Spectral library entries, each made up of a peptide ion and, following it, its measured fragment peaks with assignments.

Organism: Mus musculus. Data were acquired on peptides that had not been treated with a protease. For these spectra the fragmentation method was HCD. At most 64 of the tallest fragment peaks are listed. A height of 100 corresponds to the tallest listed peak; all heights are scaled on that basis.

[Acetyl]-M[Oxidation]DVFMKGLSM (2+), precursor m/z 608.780
1027.498 = 3 = y9, 867.376 = 2 = b7, 813.402 = 8 = y7, 791.414 = 2, 763.419 = 1, 678.330 = 2,
666.333 = 4 = y6, 664.351 = 2, 590.311 = 3, 577.319 = 4, 572.265 = 1, 551.219 = 3 = b4,
549.324 = 1, 535.293 = 7 = y5, 517.282 = 1 = y5-H2O, 467.266 = 4, 464.234 = 2 = int. FMKG, 449.255 = 5,
431.245 = 4, 413.234 = 2, 407.213 = 1 = int. FMK, 404.150 = 8 = b3, 376.155 = 5 = a3, 362.172 = 6 = int. DVF,
357.207 = 2, 339.196 = 2, 325.213 = 2, 312.156 = 1, 305.081 = 18 = b2, 260.144 = 3,
255.171 = 3, 241.083 = 2 = b2-CH4SO, 237.160 = 2, 237.113 = 1, 237.091 = 11 = y2, 216.064 = 3,
215.103 = 3, 201.124 = 1, 199.097 = 2, 198.053 = 2, 197.082 = 3, 190.054 = 45 = b1,
187.108 = 7, 184.074 = 100, 169.087 = 1, 162.059 = 4 = a1, 151.112 = 1, 150.059 = 11 = y1,
149.097 = 2, 148.043 = 2, 143.082 = 2, 136.076 = 3, 133.032 = 2, 129.103 = 16,
125.000 = 2, 123.081 = 2, 121.102 = 1, 120.081 = 8 = imm. F, 113.060 = 2, 110.072 = 3,
109.066 = 1, 104.108 = 4, 104.054 = 3 = imm. M, 102.056 = 1
Confidence: confident

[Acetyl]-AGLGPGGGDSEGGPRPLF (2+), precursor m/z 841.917
1399.667 = 32 = y15, 1342.645 = 41 = y14, 1307.601 = 8 = b15, 1245.591 = 23 = y13, 1188.569 = 21 = y12, 1131.547 = 17 = y11,
1074.525 = 9 = y10, 964.200 = 7, 959.497 = 23 = y9, 935.524 = 9, 935.188 = 8, 872.466 = 9 = y8,
869.490 = 12, 869.155 = 15, 868.820 = 8, 832.907 = 18 = prec-H2O²⁺, 743.423 = 31 = y7, 700.336 = 65 = y15²⁺,
686.401 = 10 = y6, 671.825 = 100 = y14²⁺, 642.590 = 10, 629.380 = 13 = y5, 522.295 = 13, 384.153 = 14 = int. PGGGD,
376.225 = 15 = y3, 341.183 = 34 = b4, 284.161 = 48 = b3, 279.171 = 13 = y2, 272.125 = 24, 269.125 = 13 = int. GPGG,
256.167 = 35 = a3, 254.114 = 9, 235.109 = 11, 228.135 = 14 = int. GLG, 227.104 = 9, 226.156 = 9,
226.119 = 10, 212.104 = 17 = int. GPG, 211.145 = 21 = int. PL, 201.124 = 12, 199.108 = 18, 197.129 = 8,
187.072 = 9 = int. EG, 185.093 = 81, 184.074 = 7, 183.150 = 23 = int. PL-CO, 171.113 = 23 = int. GL, 171.077 = 9 = b2,
169.098 = 10, 159.092 = 13, 159.077 = 10 = int. EG-CO, 157.098 = 65, 156.077 = 8, 155.082 = 19 = int. GP,
143.118 = 12 = int. GL-CO, 136.076 = 32, 132.102 = 9, 129.103 = 89, 127.087 = 17 = int. GP-CO, 123.081 = 9,
120.081 = 68 = imm. F, 110.072 = 23, 102.056 = 19 = imm. E, 101.072 = 12
Confidence: confident

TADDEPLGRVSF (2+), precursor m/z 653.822
1205.585 = 2 = y11, 1134.546 = 25 = y10, 1054.521 = 3 = b10, 1019.519 = 15 = y9, 1003.568 = 3, 955.451 = 3 = b9,
904.491 = 13 = y8, 886.481 = 3 = y8-H2O, 788.461 = 3, 775.448 = 100 = y7, 745.099 = 4, 744.765 = 7,
744.430 = 6, 741.382 = 3, 678.395 = 7 = y6, 631.380 = 3, 565.311 = 14 = y5, 532.190 = 8 = b5,
514.180 = 7 = b5-H2O, 508.290 = 2 = y4, 504.195 = 4 = a5, 486.185 = 3, 443.142 = 3, 431.142 = 2 = int. ADDE,
403.147 = 13 = b4, 388.228 = 13 = y7²⁺, 385.137 = 5 = b4-H2O, 360.105 = 8 = int. DDE, 355.071 = 2, 342.094 = 3 = int. DDE-H2O,
302.099 = 5 = int. ADD, 288.120 = 17 = b3, 270.109 = 3 = b3-H2O, 263.103 = 5, 253.119 = 11 = y2, 245.078 = 8 = int. DE,
235.108 = 22 = y2-H2O, 231.062 = 11 = int. DD, 226.156 = 4, 219.135 = 5, 217.083 = 3 = int. DE-CO, 213.088 = 4,
203.067 = 3 = int. DD-CO, 201.124 = 3, 198.161 = 8, 187.072 = 3 = int. AD, 184.074 = 4, 183.150 = 3,
173.129 = 3, 173.093 = 46 = b2, 166.087 = 10 = y1, 155.082 = 4 = b2-H2O, 145.098 = 59 = a2, 136.076 = 5,
132.102 = 4, 130.050 = 3, 129.103 = 24, 123.081 = 3, 120.081 = 18 = imm. F, 113.060 = 3,
110.072 = 5, 106.051 = 3, 102.056 = 7 = imm. E, 101.072 = 8
Confidence: confident